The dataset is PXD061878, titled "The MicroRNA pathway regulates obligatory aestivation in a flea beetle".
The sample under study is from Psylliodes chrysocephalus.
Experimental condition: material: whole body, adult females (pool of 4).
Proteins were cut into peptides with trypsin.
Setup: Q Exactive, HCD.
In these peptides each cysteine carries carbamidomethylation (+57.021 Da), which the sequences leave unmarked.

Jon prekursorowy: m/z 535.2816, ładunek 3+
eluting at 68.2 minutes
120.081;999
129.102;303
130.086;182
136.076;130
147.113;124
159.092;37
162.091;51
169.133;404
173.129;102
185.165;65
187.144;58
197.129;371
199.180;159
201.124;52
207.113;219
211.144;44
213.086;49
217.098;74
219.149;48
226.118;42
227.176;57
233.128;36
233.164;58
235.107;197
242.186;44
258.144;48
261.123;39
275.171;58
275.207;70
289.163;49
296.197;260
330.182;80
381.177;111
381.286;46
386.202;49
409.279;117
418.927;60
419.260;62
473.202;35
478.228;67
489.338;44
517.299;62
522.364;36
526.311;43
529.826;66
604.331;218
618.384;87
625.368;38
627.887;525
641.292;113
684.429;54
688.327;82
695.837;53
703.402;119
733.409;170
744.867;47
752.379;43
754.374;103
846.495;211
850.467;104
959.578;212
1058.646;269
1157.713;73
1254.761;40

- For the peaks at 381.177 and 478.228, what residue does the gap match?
  For a gap of 97.051, the match is proline (P), with residue mass 97.053.

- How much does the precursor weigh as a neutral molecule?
  A neutral mass of 1602.823 Da follows from (m/z − 1.00728) × 3.

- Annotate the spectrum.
  * 120.081 = F immonium
* 129.102 = y1-H2O
* 130.086 = y1-NH3
* 136.076 = Y immonium
* 147.113 = y1
* 213.086 = b2
* 258.144 = y2-NH3
* 275.171 = y2
* 381.177 = b4
* 386.202 = y3-H2O
* 478.228 = b5
* 517.299 = y4
* 604.331 = y5
* 641.292 = b6
* 703.402 = y6
* 754.374 = b7
* 850.467 = y7

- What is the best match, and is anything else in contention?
  1. PDPAPYLFVSLEQK - confident, 99%

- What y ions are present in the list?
  y1, y2, y4, y5, y6 and y7.

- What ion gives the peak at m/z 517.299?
  m/z 517.299 is assigned as y4, that is, the last 4 residues (LEQK), charge 1+.

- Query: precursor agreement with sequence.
  Taking 535.2837 as the calculated m/z, the error equals -4.0 ppm.